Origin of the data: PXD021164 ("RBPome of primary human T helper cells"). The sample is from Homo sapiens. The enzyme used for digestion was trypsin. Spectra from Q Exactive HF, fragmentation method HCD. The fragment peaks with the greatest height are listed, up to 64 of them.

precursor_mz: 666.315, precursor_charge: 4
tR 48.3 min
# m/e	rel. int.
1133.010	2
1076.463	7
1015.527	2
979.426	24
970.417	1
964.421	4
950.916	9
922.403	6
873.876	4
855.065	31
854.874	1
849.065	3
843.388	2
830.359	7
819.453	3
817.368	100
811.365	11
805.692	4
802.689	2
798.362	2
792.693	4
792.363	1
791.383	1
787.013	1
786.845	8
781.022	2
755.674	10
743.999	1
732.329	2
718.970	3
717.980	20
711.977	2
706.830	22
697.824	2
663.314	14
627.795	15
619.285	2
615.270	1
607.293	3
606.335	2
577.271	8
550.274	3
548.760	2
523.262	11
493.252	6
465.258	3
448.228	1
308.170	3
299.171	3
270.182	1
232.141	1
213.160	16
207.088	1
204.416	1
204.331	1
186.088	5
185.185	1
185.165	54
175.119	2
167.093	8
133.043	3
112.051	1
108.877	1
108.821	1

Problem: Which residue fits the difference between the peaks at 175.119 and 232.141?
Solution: The gap comes to 57.022. The residue that fits is glycine (G), residue mass 57.021.

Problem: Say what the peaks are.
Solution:
mz,ion
175.119,y1
232.141,y2
523.262,y4
548.760,y9^2
577.271,y10^2
627.795,y11^2
663.314,y12^2
706.830,y13^2
786.845,y14^2
830.359,y15^2
873.876,y16^2
922.403,y17^2
615.270,y17^3
950.916,y18^2
979.426,y19^2
1076.463,y20^2
717.980,y20^3
1133.010,y21^2
755.674,y21^3
798.362,y22^3
817.368,y23^3
855.065,y24^3
213.160,b2
270.182,b3
819.453,b8
619.285,y11-17^2
697.824,y13-18^2
970.417,y19-18^2
185.165,a2
186.088,int GQ
299.171,int LGQ
308.170,int LH(+57.02)
493.252,int GQLH(+57.02)
133.043,imm C(cam)

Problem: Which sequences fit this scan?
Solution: VLGQLH(+57.02)GGPSSC(+57.02)SATGTNRSDQYGR [90%]

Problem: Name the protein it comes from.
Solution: Protease 1 (P15636, Achromobacter lyticus), residues 410 to 434.